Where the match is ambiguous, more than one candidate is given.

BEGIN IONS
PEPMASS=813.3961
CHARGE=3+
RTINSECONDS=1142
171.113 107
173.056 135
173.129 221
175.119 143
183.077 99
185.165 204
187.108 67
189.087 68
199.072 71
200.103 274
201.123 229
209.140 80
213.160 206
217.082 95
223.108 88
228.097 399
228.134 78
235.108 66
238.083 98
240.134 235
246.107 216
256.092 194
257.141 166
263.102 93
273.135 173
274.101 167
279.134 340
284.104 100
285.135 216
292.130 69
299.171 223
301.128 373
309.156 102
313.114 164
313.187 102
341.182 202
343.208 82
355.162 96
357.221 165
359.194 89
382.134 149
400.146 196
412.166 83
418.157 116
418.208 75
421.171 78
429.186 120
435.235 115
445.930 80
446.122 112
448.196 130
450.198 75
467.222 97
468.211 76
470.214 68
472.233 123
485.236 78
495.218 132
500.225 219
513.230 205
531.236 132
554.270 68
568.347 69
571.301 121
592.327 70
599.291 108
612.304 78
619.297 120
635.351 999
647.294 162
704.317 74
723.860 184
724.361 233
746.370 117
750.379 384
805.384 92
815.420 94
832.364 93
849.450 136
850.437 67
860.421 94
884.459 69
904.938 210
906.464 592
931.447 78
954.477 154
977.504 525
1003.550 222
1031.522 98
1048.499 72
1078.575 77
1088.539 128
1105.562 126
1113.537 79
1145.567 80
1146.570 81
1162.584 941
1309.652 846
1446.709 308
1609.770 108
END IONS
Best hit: GDTGSLVAQYHFGQAGVDSLRPY
Chance of being right: 99%
Modified residues: none
Elemental formula: C108H160N30O35
Monoisotopic mass: 2437.1662 Da
Mass error: +0.1 ppm
Explained intensity: 70%
Bonds covered: 17 of 22
Neutral mass: 2437.166 Da
Termini: one end was not made by the enzyme
Marked peaks: 171.113: int. VA | 173.056: b2+ | 173.129: int. SL-CO | 185.165: int. LV-CO | 189.087: int. DT-CO | 199.072: int. DT-H2O | 200.103: int. AQ | 201.123: int. SL | 213.160: int. LV | 217.082: int. DT | 228.134: int. AGV | 246.107: a3+ | 256.092: b3-H2O+ | 257.141: int. HF-CO | 273.135: int. YH-CO | 274.101: b3+ | 279.134: y2+ | 285.135: int. HF | 292.130: int. QY | 299.171: int. VAQ | 301.128: int. YH | 313.114: b4-H2O+ | 359.194: int. TGSL | 400.146: b5-H2O+ | 418.157: b5+ | 418.208: y3-NH3+ | 429.186: int. QYH | 435.235: y3+ | 448.196: int. YHF | 470.214: int. HFGQ | 500.225: int. AQYH | 513.230: b6-H2O+ | 531.236: b6+ | 612.304: b7-H2O+ | 635.351: y5+ | 723.860: y13++ | 724.361: y13++ M+1 | 750.379: y6+ | 805.384: y14++ | 849.450: y7+ | 860.421: y15-H2O++ | 904.938: y16++ | 906.464: y8+ | 954.477: y17++ | 977.504: y9+ | 1088.539: y10-NH3+ | 1105.562: y10+ | 1145.567: y11-NH3+ | 1146.570: y11-NH3+ M+1 | 1162.584: y11+ | 1309.652: y12+ | 1446.709: y13+ | 1609.770: y14+

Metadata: Enzyme: trypsin. The mass spectrometer used was Q Exactive, with HCD as the fragmentation method.